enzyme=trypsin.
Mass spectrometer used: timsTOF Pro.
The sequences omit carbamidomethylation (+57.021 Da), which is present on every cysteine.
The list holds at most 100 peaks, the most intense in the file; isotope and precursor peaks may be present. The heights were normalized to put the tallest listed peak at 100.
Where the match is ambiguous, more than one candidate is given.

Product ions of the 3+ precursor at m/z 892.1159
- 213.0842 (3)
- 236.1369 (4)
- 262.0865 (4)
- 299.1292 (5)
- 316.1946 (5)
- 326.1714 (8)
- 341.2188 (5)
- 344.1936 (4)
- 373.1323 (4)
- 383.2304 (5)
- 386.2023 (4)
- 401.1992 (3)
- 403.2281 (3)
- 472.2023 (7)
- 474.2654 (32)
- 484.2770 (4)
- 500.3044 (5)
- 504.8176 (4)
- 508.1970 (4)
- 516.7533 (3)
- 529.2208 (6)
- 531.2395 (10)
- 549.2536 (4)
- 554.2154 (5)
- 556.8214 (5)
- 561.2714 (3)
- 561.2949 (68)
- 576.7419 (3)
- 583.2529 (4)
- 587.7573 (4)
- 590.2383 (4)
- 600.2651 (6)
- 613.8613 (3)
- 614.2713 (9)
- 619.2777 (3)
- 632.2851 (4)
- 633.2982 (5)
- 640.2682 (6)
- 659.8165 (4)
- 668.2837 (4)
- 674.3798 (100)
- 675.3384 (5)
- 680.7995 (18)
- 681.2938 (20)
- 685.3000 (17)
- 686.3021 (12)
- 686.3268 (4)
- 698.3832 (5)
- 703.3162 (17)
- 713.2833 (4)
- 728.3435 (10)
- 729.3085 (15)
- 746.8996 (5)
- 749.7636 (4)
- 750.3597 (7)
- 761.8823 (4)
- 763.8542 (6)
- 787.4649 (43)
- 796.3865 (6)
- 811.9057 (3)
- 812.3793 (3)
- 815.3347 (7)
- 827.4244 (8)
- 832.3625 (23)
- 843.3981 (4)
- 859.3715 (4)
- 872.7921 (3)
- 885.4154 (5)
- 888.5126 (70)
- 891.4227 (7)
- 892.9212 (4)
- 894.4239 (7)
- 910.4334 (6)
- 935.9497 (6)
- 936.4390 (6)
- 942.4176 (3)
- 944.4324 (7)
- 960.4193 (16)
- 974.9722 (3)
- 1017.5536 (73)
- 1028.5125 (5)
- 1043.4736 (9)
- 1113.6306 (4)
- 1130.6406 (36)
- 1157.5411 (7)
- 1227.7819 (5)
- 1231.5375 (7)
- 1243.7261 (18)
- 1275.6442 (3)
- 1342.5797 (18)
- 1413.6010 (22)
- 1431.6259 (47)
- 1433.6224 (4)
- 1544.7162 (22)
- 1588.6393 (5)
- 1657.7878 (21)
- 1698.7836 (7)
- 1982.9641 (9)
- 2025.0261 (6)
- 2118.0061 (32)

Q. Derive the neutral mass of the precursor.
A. By the relation M = (m/z − 1.00728) × 3, M is 2673.326 Da.

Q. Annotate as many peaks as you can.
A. internal-DGEA at 373.13 | y3-NH3 at 386.20 | y3 at 403.23 | internal-EQVD at 472.20 | y4 at 474.27 | b5 at 531.24 | y10-H2O^2 at 556.82 | y5 at 561.29 | b6-H2O at 614.27 | b6 at 632.29 | y6 at 674.38 | b7 at 703.32 | y7 at 787.46 | b8-NH3 at 815.33 | b8 at 832.36 | y8 at 888.51 | b9-H2O at 942.42 | b9 at 960.42 | y9 at 1017.55 | y10 at 1130.64 | b12 at 1231.54 | y11 at 1243.73 | b13-H2O at 1342.58 | b14-H2O at 1413.60 | b14 at 1431.63 | b15 at 1544.72 | b16 at 1657.79 | b19-H2O at 1982.96 | y19-H2O at 2025.03

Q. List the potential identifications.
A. LSESNTAEQVDGEALLETLLSAIDR - 99%

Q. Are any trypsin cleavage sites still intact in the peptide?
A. Zero missed sites.

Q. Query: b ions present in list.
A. b5, b6, b7, b8, b9, b12, b14, b15 and b16.